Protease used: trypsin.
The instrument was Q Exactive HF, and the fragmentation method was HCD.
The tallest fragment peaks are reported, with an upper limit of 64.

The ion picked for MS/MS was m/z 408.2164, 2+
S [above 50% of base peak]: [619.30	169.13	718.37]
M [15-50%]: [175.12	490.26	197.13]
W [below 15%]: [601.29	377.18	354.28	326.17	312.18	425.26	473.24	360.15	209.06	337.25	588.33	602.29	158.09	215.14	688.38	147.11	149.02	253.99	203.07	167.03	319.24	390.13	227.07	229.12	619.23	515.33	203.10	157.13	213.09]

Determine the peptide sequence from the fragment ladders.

The precursor sits at m/z 408.2164 with charge 2+, so the neutral mass is 814.418 Da.

The y series goes from the C-terminus, and its starting value is water plus a proton (19.018):
y1 175.12: +156.10 = R
y3 377.18: +202.06 = maybe A + M, or C + V, or D + S; order not shown
y4 490.26: +113.08 = L/I
y5 619.30: +129.04 = E
y6 718.37: +99.07 = V
Remainder from the last y ion to MH+: 97.06 = P

The b ladder begins at 1.007 (a proton) and is read from the N-terminus:
b2 197.13: +196.12 = maybe P + V; order not shown
b3 326.17: +129.04 = E

Result: PVEL<202.06>R, incomplete where a mass is shown. Read L as L or I.

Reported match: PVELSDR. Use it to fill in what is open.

Gap 202.06 -> SD (202.059)
Peptide mass: 814.418 Da (calculated).

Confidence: 98%
Marked peaks: y(5) (619.30), a(2) (169.13), y(6) (718.37), y(1) (175.12), y(4) (490.26), b(2) (197.13), y(5)-H2O (601.29), y(3) (377.18), b(3) (326.17), y(4)-NH3 (473.24), y(3)-NH3 (360.15), y(1)-NH3 (158.09), int. SD (203.07), int. VE (229.12)